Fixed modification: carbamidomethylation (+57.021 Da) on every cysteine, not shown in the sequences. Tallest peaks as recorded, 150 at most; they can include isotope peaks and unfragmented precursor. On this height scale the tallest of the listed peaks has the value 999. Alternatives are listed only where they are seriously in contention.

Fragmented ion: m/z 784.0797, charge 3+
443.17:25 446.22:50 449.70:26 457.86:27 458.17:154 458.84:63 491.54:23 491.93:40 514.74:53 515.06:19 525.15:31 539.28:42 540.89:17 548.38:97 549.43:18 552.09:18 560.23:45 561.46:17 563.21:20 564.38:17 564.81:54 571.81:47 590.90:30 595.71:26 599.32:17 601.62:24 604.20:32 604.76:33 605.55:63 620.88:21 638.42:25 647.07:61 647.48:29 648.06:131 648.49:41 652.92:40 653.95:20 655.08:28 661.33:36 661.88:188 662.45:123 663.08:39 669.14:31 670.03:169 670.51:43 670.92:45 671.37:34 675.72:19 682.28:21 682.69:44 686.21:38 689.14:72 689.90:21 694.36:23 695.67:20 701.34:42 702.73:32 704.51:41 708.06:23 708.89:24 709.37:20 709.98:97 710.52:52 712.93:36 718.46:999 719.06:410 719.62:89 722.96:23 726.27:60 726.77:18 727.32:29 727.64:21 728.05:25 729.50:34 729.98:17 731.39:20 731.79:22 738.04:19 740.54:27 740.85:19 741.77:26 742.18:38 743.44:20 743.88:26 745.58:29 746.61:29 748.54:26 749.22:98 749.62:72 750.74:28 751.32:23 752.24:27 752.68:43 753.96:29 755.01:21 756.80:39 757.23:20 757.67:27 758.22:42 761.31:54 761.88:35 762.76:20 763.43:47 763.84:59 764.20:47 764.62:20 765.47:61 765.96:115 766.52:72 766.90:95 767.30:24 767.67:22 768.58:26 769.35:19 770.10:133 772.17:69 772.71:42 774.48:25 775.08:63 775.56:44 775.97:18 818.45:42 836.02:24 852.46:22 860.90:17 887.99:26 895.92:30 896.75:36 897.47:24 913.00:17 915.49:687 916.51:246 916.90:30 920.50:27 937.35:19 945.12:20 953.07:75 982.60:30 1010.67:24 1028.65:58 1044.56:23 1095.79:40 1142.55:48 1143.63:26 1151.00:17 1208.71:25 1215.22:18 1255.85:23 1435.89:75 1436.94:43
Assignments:
  446.22 y4
  458.17 y8 2+
  548.38 b9 2+
  661.88 b11 2+
  718.46 b12 2+
  749.22 y13 2+
  818.45 y7
  915.49 y8
  916.51 y8 isotope
  982.60 b8
  1028.65 y9
  1142.55 y10
  1143.63 y10 isotope
  1208.71 b10
  1435.89 b12
  1436.94 b12 isotope
ID: LAHYQIQQILNLPEENPSSR
Chance of being right: 0.99
Formula: C103H164N30O33
Error: +4.1 ppm
Backbone bonds with an ion: 8 of 19
Precursor neutral mass: 2349.217 Da
Stretches of unproven order: L1-Q7, E14-N16, P17-R20

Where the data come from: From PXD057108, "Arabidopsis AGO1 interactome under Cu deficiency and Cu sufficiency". Organism(s): Arabidopsis thaliana. The sample: strain: Col-0; material: seedlings; time: 12 days growth; extract: Strep-Tactin affinity purification of TST-AGO1 complexes. Digestion protease: trypsin. Fragment spectra were generated by CID and measured on Orbitrap Fusion. The fragment scans are low resolution (about ±0.5 m/z).